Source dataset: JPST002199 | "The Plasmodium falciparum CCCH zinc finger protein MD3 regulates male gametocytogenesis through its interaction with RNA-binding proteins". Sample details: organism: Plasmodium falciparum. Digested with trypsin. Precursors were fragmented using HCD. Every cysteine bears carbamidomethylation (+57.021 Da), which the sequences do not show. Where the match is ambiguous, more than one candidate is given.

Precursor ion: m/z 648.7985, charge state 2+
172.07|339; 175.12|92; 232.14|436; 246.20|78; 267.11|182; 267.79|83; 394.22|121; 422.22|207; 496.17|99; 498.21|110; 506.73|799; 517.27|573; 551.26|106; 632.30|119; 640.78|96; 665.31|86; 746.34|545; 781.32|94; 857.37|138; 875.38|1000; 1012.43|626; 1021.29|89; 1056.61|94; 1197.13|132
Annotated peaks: 175.12 y1+ +R, 232.14 y2+ +G, 517.27 y5+ +GVE, 632.30 y6+ +D, 746.34 y7+ +N, 875.38 y8+ +E, 506.73 y9++ +H, 172.07 b2+ +GN, 422.22 b4+ +IH, 551.26 b5+ +E, 857.37 y8-H2O+, 498.21 y9-NH3++, 394.22 a4+, 267.11 internal-HE
Proposed peptides:
  GNIHENDGVEGR (prob. 99%)
PTMs: none | Molecular formula: C51H81N19O21 | Mass error: -2.3 ppm | Explained intensity: 76% | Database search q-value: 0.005 | Measured neutral mass: 1295.582 Da | Specificity: one end was not made by the enzyme | Stretches of unproven order: G1-N2, G8-E10